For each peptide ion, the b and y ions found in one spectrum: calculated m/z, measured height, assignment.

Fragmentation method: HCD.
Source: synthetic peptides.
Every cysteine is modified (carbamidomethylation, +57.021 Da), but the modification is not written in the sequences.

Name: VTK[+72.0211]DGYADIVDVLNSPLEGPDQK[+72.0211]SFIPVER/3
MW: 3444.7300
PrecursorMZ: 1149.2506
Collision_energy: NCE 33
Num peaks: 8
175.119 381 y1+
201.123 141 b2+
500.283 999 y4+
892.465 114 y15++
922.415 164 b8+
1290.669 168 y10+
1387.722 133 y11+
1444.743 171 y12+

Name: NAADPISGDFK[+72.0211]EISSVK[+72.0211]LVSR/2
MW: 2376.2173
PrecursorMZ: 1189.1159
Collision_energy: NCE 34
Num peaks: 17
175.119 482 y1+
186.087 609 b2+
257.124 287 b3+
262.151 473 y2+
361.219 241 y3+
372.151 472 b4+
474.303 198 y4+
674.420 459 y5+
860.520 330 y7+
947.552 999 y8+
1003.544 202 y17++
1060.636 361 y9+
1389.795 460 y11+
1536.863 508 y12+
1651.890 171 y13+
1708.912 549 y14+
1795.944 526 y15+

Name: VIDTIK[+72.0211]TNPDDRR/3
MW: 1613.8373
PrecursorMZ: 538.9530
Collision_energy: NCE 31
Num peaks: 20
166.114 15 y2++
175.119 202 y1+
213.160 128 b2+
223.627 8 y3++
328.187 23 b3+
329.667 13 y5++
331.220 197 y2+
386.688 3 y6++
429.234 28 b4+
437.212 40 y7++
446.247 32 y3+
537.270 90 y8++
593.812 88 y9++
644.336 314 y10++
701.850 999 y11++
742.435 2 b6+
758.392 304 y12++
772.370 11 y6+
873.417 2 y7+
1073.533 1 y8+

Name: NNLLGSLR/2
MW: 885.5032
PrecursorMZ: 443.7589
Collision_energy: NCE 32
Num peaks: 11
175.119 235 y1+
229.093 747 b2+
288.203 71 y2+
342.177 318 b3+
375.235 61 y3+
432.257 919 y4+
455.261 8 b4+
512.283 41 b5+
545.341 999 y5+
658.425 397 y6+
772.468 39 y7+

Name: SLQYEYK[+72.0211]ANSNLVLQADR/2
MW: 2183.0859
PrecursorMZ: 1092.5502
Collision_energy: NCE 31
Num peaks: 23
175.119 476 y1+
201.123 127 b2+
290.146 198 y2+
329.182 234 b3+
361.183 368 y3+
489.242 405 y4+
492.245 205 b4+
602.326 999 y5+
621.288 72 b5+
701.394 279 y6+
742.357 26 b12++
784.351 116 b6+
814.478 71 y7+
928.521 79 y8+
984.467 99 b7+
1015.553 204 y9+
1129.596 451 y10+
1200.633 710 y11+
1400.749 328 y12+
1483.706 26 b12+
1563.812 268 y13+
1692.855 135 y14+
1855.918 89 y15+